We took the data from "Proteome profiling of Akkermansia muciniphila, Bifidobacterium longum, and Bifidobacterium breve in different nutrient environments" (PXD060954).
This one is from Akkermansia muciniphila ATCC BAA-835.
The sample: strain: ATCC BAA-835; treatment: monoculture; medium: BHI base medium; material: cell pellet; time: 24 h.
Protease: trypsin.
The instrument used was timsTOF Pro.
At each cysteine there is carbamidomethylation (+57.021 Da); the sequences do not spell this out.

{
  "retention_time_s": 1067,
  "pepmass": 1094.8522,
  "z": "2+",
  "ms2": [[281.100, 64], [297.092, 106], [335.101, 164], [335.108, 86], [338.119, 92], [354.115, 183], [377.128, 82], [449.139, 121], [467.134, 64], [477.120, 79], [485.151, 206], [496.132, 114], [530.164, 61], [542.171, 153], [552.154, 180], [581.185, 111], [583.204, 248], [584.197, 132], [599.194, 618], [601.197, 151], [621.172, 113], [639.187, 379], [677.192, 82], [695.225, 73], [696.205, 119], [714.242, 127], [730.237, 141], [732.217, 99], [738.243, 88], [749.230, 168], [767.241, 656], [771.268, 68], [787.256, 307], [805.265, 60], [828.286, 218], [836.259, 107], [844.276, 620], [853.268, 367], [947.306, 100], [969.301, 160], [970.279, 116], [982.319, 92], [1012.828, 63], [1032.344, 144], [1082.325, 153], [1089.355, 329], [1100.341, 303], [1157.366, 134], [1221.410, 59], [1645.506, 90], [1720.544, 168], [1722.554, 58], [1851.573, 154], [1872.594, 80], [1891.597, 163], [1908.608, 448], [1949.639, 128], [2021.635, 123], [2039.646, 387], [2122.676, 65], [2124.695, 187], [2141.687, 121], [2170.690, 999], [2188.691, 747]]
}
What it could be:
1) SCSCGSGASDMGGMGGMGGMGMM[+15.9949] - 60%
2) SCSCGSGASDMGGMGGMGGMGM[+15.9949]M - 25%
3) SCSCGSGASDMGGMGGMGGM[+15.9949]GMM - 15%
Precursor neutral mass: 2187.690 Da
Fragment ions (best match): 297.092: y2, 335.101: b3, 354.115: y3, 377.128: int. MGGM, 477.120: b4-H2O, 485.151: y4, 542.171: y5, 552.154: b5, 599.194: y6, 621.172: b6-H2O, 639.187: b6, 696.205: b7, 730.237: y7, 749.230: b8-H2O, 767.241: b8, 787.256: y8, 836.259: b9-H2O, 844.276: y9, 969.301: b10, 1032.344: y11, 1082.325: b11-H2O, 1089.355: y12, 1100.341: b11, 1157.366: b12, 2188.691: p